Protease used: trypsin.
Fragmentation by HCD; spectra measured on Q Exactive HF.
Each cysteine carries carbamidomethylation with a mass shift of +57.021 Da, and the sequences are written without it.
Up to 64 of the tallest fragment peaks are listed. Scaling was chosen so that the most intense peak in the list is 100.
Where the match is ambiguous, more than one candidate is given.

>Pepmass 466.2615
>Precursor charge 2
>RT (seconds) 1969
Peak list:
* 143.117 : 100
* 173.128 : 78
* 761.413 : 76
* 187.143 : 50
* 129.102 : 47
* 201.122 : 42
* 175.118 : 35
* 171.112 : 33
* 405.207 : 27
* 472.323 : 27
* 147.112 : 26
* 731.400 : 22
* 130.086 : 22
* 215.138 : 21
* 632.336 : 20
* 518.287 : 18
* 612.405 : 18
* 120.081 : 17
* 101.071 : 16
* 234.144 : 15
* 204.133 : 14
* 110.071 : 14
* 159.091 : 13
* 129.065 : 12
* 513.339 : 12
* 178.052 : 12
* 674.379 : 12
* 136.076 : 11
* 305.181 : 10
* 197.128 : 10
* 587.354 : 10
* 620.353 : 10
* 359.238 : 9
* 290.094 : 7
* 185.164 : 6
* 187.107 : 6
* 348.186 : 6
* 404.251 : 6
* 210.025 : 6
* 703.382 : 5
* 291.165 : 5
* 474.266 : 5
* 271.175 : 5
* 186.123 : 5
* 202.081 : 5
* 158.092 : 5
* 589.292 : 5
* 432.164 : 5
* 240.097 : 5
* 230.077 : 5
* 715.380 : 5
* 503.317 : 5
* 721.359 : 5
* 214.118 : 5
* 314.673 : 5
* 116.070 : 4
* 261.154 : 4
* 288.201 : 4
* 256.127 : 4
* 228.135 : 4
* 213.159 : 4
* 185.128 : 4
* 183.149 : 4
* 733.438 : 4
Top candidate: AVSSDLALR
Probability correct: 99%
Chemical formula: C39H70N12O14
Calculated mass: 930.5134 Da
Precursor error: -5.4 ppm
Bond coverage: 7 of 8
Observed mass: 930.508 Da
Fragment annotation:
175.118 → y1
288.201 → y2
359.238 → y3
472.323 → y4
587.354 → y5
674.379 → y6
761.413 → y7
171.112 → b2
158.092 → y1-17
271.175 → y2-17
143.117 → a2